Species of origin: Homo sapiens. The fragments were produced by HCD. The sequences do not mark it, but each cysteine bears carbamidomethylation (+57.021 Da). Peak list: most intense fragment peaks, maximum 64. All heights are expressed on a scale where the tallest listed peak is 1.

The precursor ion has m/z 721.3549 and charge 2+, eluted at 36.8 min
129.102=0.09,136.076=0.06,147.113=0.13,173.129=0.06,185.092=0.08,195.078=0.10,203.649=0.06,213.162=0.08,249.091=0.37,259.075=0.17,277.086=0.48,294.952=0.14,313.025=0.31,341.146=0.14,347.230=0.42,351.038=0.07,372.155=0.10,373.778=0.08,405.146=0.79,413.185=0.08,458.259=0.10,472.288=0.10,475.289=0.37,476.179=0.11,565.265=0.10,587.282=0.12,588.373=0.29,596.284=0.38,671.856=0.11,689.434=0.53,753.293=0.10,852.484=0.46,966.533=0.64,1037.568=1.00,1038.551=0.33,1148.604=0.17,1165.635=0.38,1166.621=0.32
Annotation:
129.102 → y1-18
136.076 → Y immonium
147.113 → y1
249.091 → a2
259.075 → b2-18
277.086 → b2
341.146 → b3-64
347.230 → y3
405.146 → b3
458.259 → y4-17
475.289 → y4
476.179 → b4
588.373 → y5
753.293 → b6
852.484 → y7
966.533 → y8
1037.568 → y9
1148.604 → y10-17
1165.635 → y10
Call: M(+15.99)EQANYTIQSLK (confident)
PTMs: oxidation on M1; Chemical formula: C61H100N16O22S; Theoretical neutral mass: 1440.6919 Da; Precursor mass error: +2.3 ppm; From protein: Charged multivesicular body protein 5 (CHMP5, Q9NZZ3); Position in protein: 89-100; Taxon: Homo sapiens; Observed mass: 1440.695 Da